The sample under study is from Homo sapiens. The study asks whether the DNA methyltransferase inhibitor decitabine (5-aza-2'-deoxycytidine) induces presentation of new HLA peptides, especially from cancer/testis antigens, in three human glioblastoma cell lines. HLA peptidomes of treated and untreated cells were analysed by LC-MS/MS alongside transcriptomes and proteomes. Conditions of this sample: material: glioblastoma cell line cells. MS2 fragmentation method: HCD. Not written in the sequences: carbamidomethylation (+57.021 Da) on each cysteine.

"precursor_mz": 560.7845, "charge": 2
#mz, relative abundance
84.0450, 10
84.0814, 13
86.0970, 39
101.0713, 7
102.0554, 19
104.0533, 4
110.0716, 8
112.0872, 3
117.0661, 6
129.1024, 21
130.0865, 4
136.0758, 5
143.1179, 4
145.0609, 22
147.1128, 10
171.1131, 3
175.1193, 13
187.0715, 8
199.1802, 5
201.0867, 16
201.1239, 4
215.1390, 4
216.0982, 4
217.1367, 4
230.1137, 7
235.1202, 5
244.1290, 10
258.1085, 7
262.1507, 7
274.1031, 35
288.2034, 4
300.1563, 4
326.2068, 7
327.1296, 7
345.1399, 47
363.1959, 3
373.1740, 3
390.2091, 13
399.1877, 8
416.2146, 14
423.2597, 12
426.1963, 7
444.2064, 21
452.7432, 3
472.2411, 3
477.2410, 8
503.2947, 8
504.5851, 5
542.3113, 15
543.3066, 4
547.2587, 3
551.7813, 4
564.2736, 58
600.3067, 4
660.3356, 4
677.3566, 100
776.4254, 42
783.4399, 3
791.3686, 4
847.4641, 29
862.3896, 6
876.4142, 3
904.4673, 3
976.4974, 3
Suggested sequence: SGEAVISNTSR (prob. 99%)
Formula: C44H77N15O19
Theoretical neutral mass: 1119.5520 Da
Taxon: Homo sapiens
Observed mass: 1119.554 Da
Peak annotations: 84.05 is imm(E-H2O) | 86.10 is imm(L/I) | 102.06 is imm(E) | 112.09 is imm(R-NH3) | 117.07 is a2 | 143.12 is internal-AV-CO | 145.06 is b2 | 171.11 is internal-AV | 175.12 is y1 | 187.07 is internal-GE | 201.09 is internal-EA | 201.12 is internal-IS | 216.10 is internal-NT | 258.11 is internal-GEA | 262.15 is y2 | 274.10 is b3 | 300.16 is internal-EAV | 327.13 is b4-H2O | 345.14 is b4 | 363.20 is y3 | 416.21 is a5 | 426.20 is b5-H2O | 444.21 is b5 | 477.24 is y4 | 551.78 is prec-H2O++ | 564.27 is y5 | 660.34 is y6-NH3 | 677.36 is y6 | 776.43 is y7 | 847.46 is y8 | 976.50 is y9